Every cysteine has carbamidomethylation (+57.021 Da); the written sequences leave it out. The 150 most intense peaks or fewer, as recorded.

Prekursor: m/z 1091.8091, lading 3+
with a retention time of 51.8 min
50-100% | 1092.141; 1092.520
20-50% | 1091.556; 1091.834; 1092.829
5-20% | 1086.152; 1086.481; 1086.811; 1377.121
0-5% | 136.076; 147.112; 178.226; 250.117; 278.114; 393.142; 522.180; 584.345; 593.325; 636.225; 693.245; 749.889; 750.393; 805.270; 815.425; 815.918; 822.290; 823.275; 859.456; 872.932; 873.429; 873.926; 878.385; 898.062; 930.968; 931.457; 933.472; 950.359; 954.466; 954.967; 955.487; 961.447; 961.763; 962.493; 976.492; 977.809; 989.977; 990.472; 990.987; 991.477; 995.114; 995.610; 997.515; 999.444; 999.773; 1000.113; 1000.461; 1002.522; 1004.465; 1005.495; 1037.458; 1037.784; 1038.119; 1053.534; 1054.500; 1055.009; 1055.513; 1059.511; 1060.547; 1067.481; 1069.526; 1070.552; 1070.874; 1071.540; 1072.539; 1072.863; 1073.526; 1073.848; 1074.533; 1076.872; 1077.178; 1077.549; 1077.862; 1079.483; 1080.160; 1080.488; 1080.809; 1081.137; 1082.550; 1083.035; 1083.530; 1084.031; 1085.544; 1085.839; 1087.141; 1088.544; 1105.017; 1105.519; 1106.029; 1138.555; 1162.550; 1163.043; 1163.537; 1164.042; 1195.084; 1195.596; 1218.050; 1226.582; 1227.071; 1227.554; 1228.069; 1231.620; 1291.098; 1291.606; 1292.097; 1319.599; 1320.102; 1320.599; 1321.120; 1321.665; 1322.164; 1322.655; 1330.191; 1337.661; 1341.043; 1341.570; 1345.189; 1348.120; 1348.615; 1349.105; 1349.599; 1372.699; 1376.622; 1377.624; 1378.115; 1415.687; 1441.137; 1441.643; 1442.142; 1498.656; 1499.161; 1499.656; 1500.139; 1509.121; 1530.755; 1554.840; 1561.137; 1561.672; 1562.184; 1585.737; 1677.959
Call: YNDEGGGEQDTEAYDMSALRSLYDFGELK
Assignment confidence: confident, 99%
Mods: none
Monoisotopic mass: 3272.4092 Da
Mass error: -1.1 ppm
Order taken from the database: S17-R20, S21-D24, F25-L28
Annotated peaks: 136.076 -> imm. Y, 147.112 -> y1, 250.117 -> a2, 278.114 -> b2, 393.142 -> b3, 522.180 -> b4, 593.325 -> y5, 636.225 -> b6, 693.245 -> b7, 749.889 -> y13^2, 750.393 -> y13^2 13C, 805.270 -> b8-NH3, 815.425 -> y14^2, 822.290 -> b8, 872.932 -> y15^2, 873.429 -> y15^2 13C, 873.926 -> y15^2 13C2, 950.359 -> b9, 954.466 -> y16^2, 954.967 -> y16^2 13C, 989.977 -> y17^2, 990.472 -> y17^2 13C, 999.444 -> y27^3, 999.773 -> y27^3 13C, 1000.113 -> y27^3 13C2, 1037.458 -> y28^3, 1037.784 -> y28^3 13C, 1038.119 -> y28^3 13C2, 1053.534 -> y9-H2O, 1054.500 -> y18^2, 1055.009 -> y18^2 13C, 1055.513 -> y18^2 13C2, 1071.540 -> y9, 1072.539 -> y9 13C, 1086.152 -> precursor-NH3^3, 1086.481 -> precursor-NH3^3 13C, 1086.811 -> precursor-NH3^3 13C2, 1087.141 -> precursor-NH3^3 13C3, 1105.017 -> y19^2, 1105.519 -> y19^2 13C, 1106.029 -> y19^2 13C2, 1162.550 -> y20^2, 1163.043 -> y20^2 13C, 1163.537 -> y20^2 13C2, 1164.042 -> y20^2 13C3, 1218.050 -> y21-NH3^2, 1226.582 -> y21^2, 1291.098 -> y22^2, 1291.606 -> y22^2 13C, 1292.097 -> y22^2 13C2, 1319.599 -> y23^2, 1320.102 -> y23^2 13C, 1320.599 -> y23^2 13C2, 1341.043 -> b24^2, 1348.120 -> y24^2, 1348.615 -> y24^2 13C, 1349.105 -> y24^2 13C2, 1349.599 -> y24^2 13C3, 1376.622 -> y25^2, 1377.121 -> y25^2 13C, 1377.624 -> y25^2 13C2, 1378.115 -> y25^2 13C3, 1441.137 -> y26^2, 1441.643 -> y26^2 13C, 1442.142 -> y26^2 13C2, 1498.656 -> y27^2, 1499.161 -> y27^2 13C, 1499.656 -> y27^2 13C2

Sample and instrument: The fragmentation method was HCD. The peptides are synthetic standards.